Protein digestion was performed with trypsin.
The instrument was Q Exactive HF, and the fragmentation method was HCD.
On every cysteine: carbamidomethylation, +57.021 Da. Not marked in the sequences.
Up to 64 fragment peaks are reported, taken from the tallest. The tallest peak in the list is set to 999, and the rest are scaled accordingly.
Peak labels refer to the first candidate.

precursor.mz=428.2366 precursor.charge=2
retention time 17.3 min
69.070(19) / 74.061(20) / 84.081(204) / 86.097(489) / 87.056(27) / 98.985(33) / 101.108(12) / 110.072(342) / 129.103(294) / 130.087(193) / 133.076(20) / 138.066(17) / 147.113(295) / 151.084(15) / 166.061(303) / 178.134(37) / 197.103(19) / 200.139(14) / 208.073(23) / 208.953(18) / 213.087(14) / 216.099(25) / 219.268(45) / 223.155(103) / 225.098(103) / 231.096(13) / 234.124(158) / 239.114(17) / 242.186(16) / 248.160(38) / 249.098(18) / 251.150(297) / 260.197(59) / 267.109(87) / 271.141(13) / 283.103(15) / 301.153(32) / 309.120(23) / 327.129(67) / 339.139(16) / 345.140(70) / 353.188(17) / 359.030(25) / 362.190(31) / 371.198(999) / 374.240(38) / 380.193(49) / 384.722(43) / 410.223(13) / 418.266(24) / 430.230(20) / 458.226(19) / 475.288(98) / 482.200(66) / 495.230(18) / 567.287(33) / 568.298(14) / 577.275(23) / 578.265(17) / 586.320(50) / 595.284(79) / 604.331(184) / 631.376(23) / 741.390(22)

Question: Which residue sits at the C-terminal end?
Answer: Lysine, written K.

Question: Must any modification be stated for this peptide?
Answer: Nope.

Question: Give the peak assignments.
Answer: 74.061 = imm. T, 84.081 = imm. K-17, 86.097 = imm. L/I, 87.056 = imm. N, 101.108 = imm. K, 110.072 = imm. H, 129.103 = y(1)-18, 130.087 = y(1)-17, 147.113 = y(1), 197.103 = a(2), 225.098 = b(2), 239.114 = b(5)-18^2+, 248.160 = y(2), 271.141 = NVG internal, 339.139 = b(3), 384.722 = y(7)^2+, 418.266 = y(4), 495.230 = b(5), 631.376 = y(6)

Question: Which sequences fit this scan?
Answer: SHNVGLTK
Match confidence: high

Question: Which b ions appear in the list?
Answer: b2, b3 and b5.

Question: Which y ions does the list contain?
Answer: y1, y2, y4, y6 and y7.

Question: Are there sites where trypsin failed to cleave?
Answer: Count: 0.